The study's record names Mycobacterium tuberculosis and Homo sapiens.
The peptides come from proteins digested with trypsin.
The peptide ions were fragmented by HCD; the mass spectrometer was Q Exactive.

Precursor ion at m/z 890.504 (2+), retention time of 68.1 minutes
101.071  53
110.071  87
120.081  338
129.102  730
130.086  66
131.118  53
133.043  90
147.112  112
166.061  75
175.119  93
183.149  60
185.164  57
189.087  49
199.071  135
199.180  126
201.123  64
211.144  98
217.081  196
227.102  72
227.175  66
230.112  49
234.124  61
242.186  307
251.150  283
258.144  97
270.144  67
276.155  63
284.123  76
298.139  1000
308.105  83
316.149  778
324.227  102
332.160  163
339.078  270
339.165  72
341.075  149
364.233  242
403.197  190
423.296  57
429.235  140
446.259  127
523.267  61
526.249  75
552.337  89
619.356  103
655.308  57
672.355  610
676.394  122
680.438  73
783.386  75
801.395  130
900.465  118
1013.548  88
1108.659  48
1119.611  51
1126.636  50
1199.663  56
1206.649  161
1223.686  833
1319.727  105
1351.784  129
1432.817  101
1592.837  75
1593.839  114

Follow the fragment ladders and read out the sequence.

From precursor m/z 890.504 and charge 2+, the neutral mass comes to 1778.993 Da.

Stepping through the y ions from the C-terminus, beginning from water plus a proton (19.018):
y1 147.112: +128.094 = K
y2 276.155: +129.043 = E
y4 446.259: +170.104 = a gap (could be A + V, or G + L/I, in either order)
y6 672.355: +226.096 = a gap (could be E + P, in either order)
y7 801.395: +129.040 = E
y8 900.465: +99.070 = V
y9 1013.548: +113.083 = L/I
y10 1126.636: +113.088 = L/I
y11 1223.686: +97.050 = P
y12 1351.784: +128.098 = K
Step from the last y ion to MH+: 428.22 = an unresolved gap

Reading from the N-terminal end, the b series starts at a proton (1.007):
b2 217.081: +216.074 = a gap (could be D + T, or E + S, in either order)
b3 316.149: +99.068 = V
b4 429.235: +113.086 = L/I
b ion 1108.659: +679.424 = an unresolved gap

These singly charged ions give only part of the sequence: [gap 216.074]VLKPLLVE[gap 226.096][gap 170.104]EK. L stands for leucine or isoleucine, which have the same mass.

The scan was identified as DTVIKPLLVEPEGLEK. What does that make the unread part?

216.074 Da is DT, whose residues add up to 216.075.
226.096 Da is PE, whose residues add up to 226.095.
170.104 Da is GL, whose residues add up to 170.106.
The peptide's calculated mass is 1779.003 Da.

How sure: confident
Peak annotations:
  147.11 y1
  276.16 y2
  446.26 y4
  672.36 y6
  801.40 y7
  900.47 y8
  1013.55 y9
  1126.64 y10
  1223.69 y11
  1351.78 y12
  676.39 y12^2
  217.08 b2
  316.15 b3
  429.24 b4
  1108.66 b10
  129.10 y1-18
  130.09 y1-17
  258.14 y2-18
  783.39 y7-18
  1206.65 y11-17
  199.07 b2-18
  298.14 b3-18
  189.09 a2
  183.15 int PL-28
  199.18 int LL-28
  201.12 int TV
  211.14 int PL
  227.10 int EP
  227.18 int LL
  242.19 int IK
  284.12 int PEG
  324.23 int PLL
  423.30 int PLLV
  526.25 int PEGLE
  552.34 int PLLVE